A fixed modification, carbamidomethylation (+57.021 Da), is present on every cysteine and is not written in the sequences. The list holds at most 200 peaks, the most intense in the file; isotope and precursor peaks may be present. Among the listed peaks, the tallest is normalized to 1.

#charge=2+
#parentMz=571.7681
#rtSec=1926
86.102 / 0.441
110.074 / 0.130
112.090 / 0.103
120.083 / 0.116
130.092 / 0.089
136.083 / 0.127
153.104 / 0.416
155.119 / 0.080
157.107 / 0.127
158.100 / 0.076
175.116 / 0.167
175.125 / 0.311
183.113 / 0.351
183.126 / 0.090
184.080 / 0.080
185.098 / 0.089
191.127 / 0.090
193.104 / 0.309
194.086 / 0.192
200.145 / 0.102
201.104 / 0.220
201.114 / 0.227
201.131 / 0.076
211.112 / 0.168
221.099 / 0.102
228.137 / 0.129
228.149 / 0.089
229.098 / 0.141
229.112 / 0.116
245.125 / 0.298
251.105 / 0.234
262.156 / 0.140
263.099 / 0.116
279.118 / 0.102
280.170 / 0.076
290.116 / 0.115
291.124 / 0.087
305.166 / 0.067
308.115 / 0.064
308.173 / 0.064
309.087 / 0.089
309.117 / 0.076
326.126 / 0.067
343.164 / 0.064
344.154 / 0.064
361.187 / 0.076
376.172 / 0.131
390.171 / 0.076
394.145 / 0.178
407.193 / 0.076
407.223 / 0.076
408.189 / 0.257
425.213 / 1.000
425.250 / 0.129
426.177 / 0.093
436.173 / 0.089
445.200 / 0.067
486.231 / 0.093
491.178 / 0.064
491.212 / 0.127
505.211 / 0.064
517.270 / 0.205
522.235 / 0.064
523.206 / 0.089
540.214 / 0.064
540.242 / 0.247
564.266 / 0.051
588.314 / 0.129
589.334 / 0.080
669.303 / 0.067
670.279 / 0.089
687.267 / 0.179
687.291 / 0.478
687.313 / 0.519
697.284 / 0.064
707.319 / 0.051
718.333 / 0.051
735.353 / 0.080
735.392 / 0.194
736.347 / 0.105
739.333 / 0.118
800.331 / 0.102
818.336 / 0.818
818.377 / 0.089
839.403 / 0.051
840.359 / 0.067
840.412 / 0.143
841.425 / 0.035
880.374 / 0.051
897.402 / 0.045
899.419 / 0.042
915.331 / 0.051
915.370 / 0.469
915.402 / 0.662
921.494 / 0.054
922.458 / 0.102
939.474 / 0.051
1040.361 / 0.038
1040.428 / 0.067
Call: LNPMFDYSR, probability 99%
Modified residues: none | Elemental formula: C51H75N13O15S | Theoretical neutral mass: 1141.5226 Da | Precursor mass error: -0.9 ppm | Precursor neutral mass: 1141.522 Da
Assignments:
- 425.213: y3+
- 818.336: y6+
- 915.402: y7+
- 687.313: y5+
- 245.125: y2-NH3+
- 408.189: y3-NH3+
- 540.242: y4+
- 394.145: MFD internal
- 211.112: b2-NH3+
- 175.116: y1+
- 262.156: y2+
- 376.172: PMF internal
- 228.137: b2+
- 157.107: y1-H2O+
- 120.083: immonium F
- 112.090: immonium R-NH3
- 200.145: a2+
- 800.331: y6-H2O+
- 523.206: y4-NH3+
- 670.279: y5-NH3+
- 407.193: y3-H2O+
- 669.303: y5-H2O+
- 344.154: y5++
- 522.235: y4-H2O+
- 308.173: b3-NH3+
- 718.333: b6+
- 897.402: y7-H2O+

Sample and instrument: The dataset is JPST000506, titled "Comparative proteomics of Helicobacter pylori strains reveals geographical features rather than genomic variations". Experimental condition: organism: Helicobacter pylori. For digestion, trypsin was used.